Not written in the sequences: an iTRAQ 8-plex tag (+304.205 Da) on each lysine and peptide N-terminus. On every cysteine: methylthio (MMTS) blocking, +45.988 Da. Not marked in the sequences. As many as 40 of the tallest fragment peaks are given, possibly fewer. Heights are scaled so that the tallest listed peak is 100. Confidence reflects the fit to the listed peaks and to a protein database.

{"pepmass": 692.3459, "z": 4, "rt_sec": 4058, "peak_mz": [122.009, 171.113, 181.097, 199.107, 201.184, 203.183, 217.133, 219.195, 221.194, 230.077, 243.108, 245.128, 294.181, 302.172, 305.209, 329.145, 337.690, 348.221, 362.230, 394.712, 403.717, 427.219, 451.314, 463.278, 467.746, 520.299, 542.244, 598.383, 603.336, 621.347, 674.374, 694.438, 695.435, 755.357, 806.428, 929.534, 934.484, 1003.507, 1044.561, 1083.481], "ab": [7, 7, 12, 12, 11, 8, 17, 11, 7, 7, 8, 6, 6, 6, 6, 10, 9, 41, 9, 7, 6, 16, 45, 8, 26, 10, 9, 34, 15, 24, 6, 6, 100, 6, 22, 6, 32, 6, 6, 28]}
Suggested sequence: GTGTANQCPTIDGGVDSFPFK
How sure: 99%
Alternative assignments: none
Modifications: only the fixed ones | Monoisotopic mass: 2765.3614 Da | Share of listed intensity explained: 79% | Measured neutral mass: 2765.354 Da | Stretches of unproven order: A5-N6, P9-V15, S17-F18
Explained peaks:
451.314  y_1
598.383  y_2
695.435  y_3
348.221  y_3^2+
929.534  y_5
1044.561  y_6
362.230  b_1
463.278  b_2
520.299  b_3
621.347  b_4
806.428  b_6
934.484  b_7
1083.481  b_8
603.336  b_4-H2O
674.374  b_5-H2O
171.113  internal PT-CO
181.097  internal PT-H2O
199.107  internal PT
217.133  internal FP-CO
230.077  internal DGG
243.108  internal NQ
245.128  internal FP
329.145  internal DGGV
427.219  internal PTID
305.209  cleaved tag

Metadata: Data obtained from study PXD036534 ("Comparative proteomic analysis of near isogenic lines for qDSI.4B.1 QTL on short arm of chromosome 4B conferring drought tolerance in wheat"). The biological source of the sample is Triticum aestivum. Near-isogenic wheat lines differing at the drought tolerance QTL qDSI.4B.1 on chromosome 4BS (tolerant versus susceptible isolines) were grown under well-watered or drought stress conditions, and flag leaves were sampled 7 days after anthesis. Leaf proteomes were compared by iTRAQ 8-plex labelling to find proteins behind the tolerance, with three biological replicates. Sample conditions: strain: near-isogenic line pair qDSI.4B.1-8; material: flag leaf; time: 7 days after anthesis; fraction: 8. Proteins were subjected to digestion with trypsin. Acquisition instrument: Q Exactive HF.